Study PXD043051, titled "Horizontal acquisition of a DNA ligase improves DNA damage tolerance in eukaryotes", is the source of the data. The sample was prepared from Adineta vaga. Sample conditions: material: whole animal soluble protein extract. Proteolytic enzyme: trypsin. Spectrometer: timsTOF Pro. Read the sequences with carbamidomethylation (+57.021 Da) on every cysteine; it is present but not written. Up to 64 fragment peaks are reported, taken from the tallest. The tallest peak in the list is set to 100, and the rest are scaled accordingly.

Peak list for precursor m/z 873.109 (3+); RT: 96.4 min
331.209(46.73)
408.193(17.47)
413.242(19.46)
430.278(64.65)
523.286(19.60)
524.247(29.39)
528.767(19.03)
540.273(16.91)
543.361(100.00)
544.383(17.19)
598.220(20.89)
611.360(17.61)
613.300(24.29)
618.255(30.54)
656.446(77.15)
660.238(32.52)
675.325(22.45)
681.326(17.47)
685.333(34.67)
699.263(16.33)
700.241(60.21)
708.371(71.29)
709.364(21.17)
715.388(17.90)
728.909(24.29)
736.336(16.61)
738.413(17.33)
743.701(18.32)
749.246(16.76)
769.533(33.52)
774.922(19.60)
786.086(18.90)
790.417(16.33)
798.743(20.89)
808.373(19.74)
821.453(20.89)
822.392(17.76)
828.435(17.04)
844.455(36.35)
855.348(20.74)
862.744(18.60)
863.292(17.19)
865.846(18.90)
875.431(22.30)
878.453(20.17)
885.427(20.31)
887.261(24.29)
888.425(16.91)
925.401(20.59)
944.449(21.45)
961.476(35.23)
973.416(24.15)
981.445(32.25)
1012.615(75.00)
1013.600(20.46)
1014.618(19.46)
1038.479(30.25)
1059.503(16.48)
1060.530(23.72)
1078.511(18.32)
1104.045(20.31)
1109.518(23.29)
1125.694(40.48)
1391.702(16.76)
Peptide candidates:
1. LDSDNDGYLNQQEIENLLLVVGR (confidence 90%)
PTMs: none; Calculated monoisotopic mass: 2616.3031 Da; Cleavages seen: 7 of 22; Order not fixed by the main ion series: L1-E13, E15-N16, V21-R23
Peak annotations: 331.209 [y3]; 430.278 [y4]; 543.361 [y5]; 656.446 [y6]; 699.263 [b7-H2O]; 700.241 [b7-NH3]; 769.533 [y7]; 1012.615 [y9]; 1125.694 [y10]